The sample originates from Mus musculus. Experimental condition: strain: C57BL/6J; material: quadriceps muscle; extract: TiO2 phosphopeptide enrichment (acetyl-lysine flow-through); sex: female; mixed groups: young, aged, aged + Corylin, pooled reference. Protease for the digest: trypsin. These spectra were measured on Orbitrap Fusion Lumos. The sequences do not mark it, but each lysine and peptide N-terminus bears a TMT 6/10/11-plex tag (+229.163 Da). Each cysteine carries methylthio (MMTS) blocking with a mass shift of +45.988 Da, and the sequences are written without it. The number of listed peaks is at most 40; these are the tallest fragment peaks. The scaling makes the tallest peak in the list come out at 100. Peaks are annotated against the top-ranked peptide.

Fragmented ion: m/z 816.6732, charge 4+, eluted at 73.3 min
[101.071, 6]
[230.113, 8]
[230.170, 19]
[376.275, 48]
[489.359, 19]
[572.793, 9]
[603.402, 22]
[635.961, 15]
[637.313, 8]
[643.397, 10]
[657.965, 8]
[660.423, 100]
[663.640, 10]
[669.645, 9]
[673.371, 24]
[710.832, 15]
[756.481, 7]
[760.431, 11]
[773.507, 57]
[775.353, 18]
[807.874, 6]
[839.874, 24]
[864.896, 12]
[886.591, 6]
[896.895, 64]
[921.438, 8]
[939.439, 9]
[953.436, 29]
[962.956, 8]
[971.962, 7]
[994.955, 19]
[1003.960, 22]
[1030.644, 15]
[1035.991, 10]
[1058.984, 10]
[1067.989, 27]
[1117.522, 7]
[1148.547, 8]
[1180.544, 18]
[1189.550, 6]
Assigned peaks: y1 +K (376.28), y2 +L (489.36), y3 +N (603.40), y4 +G (660.42), y5 +L (773.51), y6 +I (886.59), y8 +GS (1030.64), b4 (673.37), b8²⁺ (572.79), b9²⁺ +E (637.31), b10²⁺ +M(ox) (710.83), b11²⁺ +E (775.35), b12²⁺ +E (839.87), b13²⁺ +N (896.90), b14²⁺ +L (953.44), b15²⁺ +T (1003.96), b16²⁺ +Q (1067.99), b17²⁺ +V (1117.52), b19²⁺ +GS (1189.55), y4-NH3 (643.40), y5-NH3 (756.48), b15-H2O²⁺ (994.96), b16-H2O²⁺ (1058.98), b19-H2O²⁺ (1180.54), internal TQ (230.11), immonium Q (101.07), tag ion (230.17)
Best match: ITNDAREDEM(ox)EENLTQVGSILGNLK
Confidence: 0.99
Modifications: oxidation on M10
Precursor mass error: -3.7 ppm
Matched intensity: 84%
Bonds covered: 17 of 24
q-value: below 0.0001
Species: Mus musculus
Neutral mass: 3262.664 Da